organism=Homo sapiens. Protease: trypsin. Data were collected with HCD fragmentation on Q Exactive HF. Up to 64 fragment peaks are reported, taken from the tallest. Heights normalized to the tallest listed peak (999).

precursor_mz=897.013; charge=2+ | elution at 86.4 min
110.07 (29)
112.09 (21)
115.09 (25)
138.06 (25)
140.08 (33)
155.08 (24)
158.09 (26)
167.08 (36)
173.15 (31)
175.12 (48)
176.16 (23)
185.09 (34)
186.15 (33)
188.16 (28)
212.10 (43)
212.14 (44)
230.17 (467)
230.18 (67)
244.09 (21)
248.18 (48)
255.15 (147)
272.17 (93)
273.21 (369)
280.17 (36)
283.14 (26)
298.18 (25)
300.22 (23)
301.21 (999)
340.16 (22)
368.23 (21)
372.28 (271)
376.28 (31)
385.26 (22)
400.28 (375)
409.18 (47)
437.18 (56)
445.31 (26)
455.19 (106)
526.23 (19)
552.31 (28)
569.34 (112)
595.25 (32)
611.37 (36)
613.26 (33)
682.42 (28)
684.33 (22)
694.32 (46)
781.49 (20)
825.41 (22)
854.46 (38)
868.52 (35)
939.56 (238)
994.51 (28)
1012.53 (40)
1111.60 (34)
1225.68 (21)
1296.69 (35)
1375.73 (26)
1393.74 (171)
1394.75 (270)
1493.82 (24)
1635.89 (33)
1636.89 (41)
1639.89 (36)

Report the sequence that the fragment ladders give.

For the precursor at m/z 897.013 in charge state 2+, the neutral mass is 1792.011 Da.

y series (read from the C-terminus; start 19.018, water plus a proton):
y1 175.12: +156.10 = R
y2 272.17: +97.05 = P
y3 385.26: +113.09 = L/I
y5 569.34: +184.08 = a gap, perhaps P + S
y6 682.42: +113.08 = L/I
y7 781.49: +99.07 = V
y8 868.52: +87.03 = S
y9 939.56: +71.04 = A
y 1296.69: +357.13 = a stretch of undetermined residues
y 1393.74: +97.05 = P
MH+ exceeds the last y ion by 399.28, corresponding to a gap, perhaps A + V, or G + L/I, after taking off the terminal +229.16

b series, read from the N-terminus, starting from a proton (1.007):
b1 301.21: +300.20 = A with the terminal +229.16
b2 400.28: +99.07 = V
b 611.37: +211.09 = a gap, perhaps N + P
b 854.46: +243.09 = a gap, perhaps D + Q, or E + N, or G + W
b 1012.53: +158.07 = a gap, perhaps A + S, or G + T
b 1111.60: +99.07 = V

The complement of y 1296.69 lies 114.03 from b 611.37: a gap consistent with N, or G + G

Partial sequence: (+229.16)-AVP(114.03 Da)(243.09 Da)ASVL(184.08 Da)LPR. L stands for leucine or isoleucine, which have the same mass.

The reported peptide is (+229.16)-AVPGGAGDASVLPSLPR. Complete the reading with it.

114.03 Da is GG, whose residues add up to 114.043.
243.09 Da is AGD, whose residues add up to 243.086.
184.08 Da is PS, whose residues add up to 184.085.
The peptide's calculated mass is 1792.005 Da.

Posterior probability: 99%
What each peak is: 301.21 [b(1)]; 230.17 [tag ion]; 400.28 [b(2)]; 273.21 [a(1)]; 372.28 [a(2)]; 1394.75 [y(15) iso1]; 939.56 [y(9)]; 1393.74 [y(15)]; 255.15 [y(2)-NH3]; 569.34 [y(5)]; 455.19 [int PGGAGD]; 272.17 [y(2)]; 175.12 [y(1)]; 212.10 [int PGG]; 1012.53 [b(10)]; 854.46 [b(8)]; 280.17 [int LPS-H2O]; 167.08 [int PS-H2O]; 611.37 [b(5)]; 868.52 [y(8)]; 1296.69 [y(14)]; 185.09 [int PS]; 1111.60 [b(11)]; 552.31 [y(5)-NH3]; 994.51 [b(10)-H2O]; 682.42 [y(6)]; 1375.73 [y(15)-H2O]; 283.14 [int PGGA]; 158.09 [y(1)-NH3]; 298.18 [int LPS]; 155.08 [int PG]; 340.16 [int PGGAG]; 385.26 [y(3)]; 112.09 [imm(R-NH3)]; 368.23 [y(3)-NH3]; 244.09 [int AGD]; 781.49 [y(7)]